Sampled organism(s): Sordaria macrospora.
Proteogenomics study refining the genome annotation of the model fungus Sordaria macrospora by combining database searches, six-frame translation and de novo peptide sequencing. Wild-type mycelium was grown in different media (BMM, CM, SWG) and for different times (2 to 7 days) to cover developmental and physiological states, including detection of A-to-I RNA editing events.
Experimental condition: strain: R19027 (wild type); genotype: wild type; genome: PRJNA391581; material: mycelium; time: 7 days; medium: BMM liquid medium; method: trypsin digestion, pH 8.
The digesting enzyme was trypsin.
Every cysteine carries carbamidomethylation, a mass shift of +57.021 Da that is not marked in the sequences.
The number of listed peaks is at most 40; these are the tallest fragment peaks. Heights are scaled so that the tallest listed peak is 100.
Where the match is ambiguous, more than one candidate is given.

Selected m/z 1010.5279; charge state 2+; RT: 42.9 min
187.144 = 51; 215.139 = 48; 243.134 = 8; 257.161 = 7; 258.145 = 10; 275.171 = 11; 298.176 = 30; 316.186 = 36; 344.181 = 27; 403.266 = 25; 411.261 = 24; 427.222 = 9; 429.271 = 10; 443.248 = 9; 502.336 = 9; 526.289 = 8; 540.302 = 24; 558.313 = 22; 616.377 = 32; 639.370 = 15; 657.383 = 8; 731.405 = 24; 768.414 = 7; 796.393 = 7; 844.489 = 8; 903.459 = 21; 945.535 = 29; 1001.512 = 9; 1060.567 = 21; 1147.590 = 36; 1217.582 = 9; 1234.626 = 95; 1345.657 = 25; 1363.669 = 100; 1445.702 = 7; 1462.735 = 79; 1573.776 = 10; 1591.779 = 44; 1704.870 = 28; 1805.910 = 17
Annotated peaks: 275.171: y2 +QK, 403.266: y3 +K, 502.336: y4 +V, 616.377: y5 +N, 731.405: y6 +D, 844.489: y7 +I, 945.535: y8 +T, 1060.567: y9 +D, 1147.590: y10 +S, 1234.626: y11 +S, 1363.669: y12 +E, 1462.735: y13 +V, 1591.779: y14 +E, 796.393: y14^2+, 1704.870: y15 +L, 1805.910: y16 +T, 903.459: y16^2+, 215.139: b2 +TI, 316.186: b3 +T, 429.271: b4 +L, 558.313: b5 +E, 657.383: b6 +V, 257.161: y2-H2O, 258.145: y2-NH3, 1345.657: y12-H2O, 1445.702: y13-NH3, 1573.776: y14-H2O, 298.176: b3-H2O, 411.261: b4-H2O, 540.302: b5-H2O, 639.370: b6-H2O, 768.414: b7-H2O, 187.144: a2, 1001.512: precursor-H2O^2+, 243.134: int. LE, 344.181: int. TLE, 443.248: int. TLEV
Likeliest peptide: TITLEVESSDTIDNVKQK, confident, 99%
Modifications: none
Chemical formula: C85H146N22O34
Monoisotopic mass: 2019.0372 Da
Precursor error: +2.0 ppm
Matched intensity: 97%
Measured neutral mass: 2019.041 Da
Residues the ladder does not order: T1-I2, Q17-K18